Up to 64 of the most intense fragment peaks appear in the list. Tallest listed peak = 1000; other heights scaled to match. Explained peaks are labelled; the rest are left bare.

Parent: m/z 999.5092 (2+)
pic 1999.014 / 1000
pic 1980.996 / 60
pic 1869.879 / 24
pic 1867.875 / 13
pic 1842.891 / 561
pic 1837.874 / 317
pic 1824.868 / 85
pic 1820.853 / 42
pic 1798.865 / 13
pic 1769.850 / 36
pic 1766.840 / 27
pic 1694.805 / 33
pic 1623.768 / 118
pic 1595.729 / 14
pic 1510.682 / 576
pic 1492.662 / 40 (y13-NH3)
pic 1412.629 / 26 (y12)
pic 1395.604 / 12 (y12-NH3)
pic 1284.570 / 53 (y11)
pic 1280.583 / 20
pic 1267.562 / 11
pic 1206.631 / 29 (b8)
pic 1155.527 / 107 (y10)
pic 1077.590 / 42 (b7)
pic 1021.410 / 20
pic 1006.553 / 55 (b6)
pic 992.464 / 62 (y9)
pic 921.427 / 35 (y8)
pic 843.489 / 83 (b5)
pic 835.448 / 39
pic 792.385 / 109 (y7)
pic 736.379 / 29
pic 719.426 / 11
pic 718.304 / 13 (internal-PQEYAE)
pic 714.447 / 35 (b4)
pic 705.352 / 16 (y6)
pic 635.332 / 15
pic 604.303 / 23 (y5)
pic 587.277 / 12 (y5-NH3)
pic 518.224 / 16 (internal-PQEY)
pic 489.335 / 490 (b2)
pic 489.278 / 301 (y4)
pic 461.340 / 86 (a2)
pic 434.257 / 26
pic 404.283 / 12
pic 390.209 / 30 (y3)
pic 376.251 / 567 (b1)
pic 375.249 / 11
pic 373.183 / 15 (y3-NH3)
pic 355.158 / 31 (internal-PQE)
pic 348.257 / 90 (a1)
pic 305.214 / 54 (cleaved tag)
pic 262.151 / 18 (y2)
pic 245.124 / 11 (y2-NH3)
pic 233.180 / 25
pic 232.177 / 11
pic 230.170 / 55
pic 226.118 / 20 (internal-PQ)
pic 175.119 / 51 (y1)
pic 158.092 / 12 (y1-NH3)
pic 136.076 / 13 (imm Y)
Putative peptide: (tmtpro)-ALPQEYAESTDVQSR [almost certain]
Molecular formula: C79[13C]7H137N21[15N]2O31 | Calculated mass: 1997.0026 Da | Precursor mass error: +0.6 ppm | Explained intensity: 44% | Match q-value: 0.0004 | Measured neutral mass: 1997.004 Da | Order taken from the database: none

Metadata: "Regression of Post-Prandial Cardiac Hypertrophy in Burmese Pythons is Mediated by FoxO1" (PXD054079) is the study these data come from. Organism: Python bivittatus. Experimental condition: material: heart ventricle tissue; mixed: pooled feeding timepoints (TMT multiplex). The digestion used trypsin. These spectra were measured on Q Exactive HF-X. Fragment peaks have been charge-reduced to 1+ wherever their charge could be determined.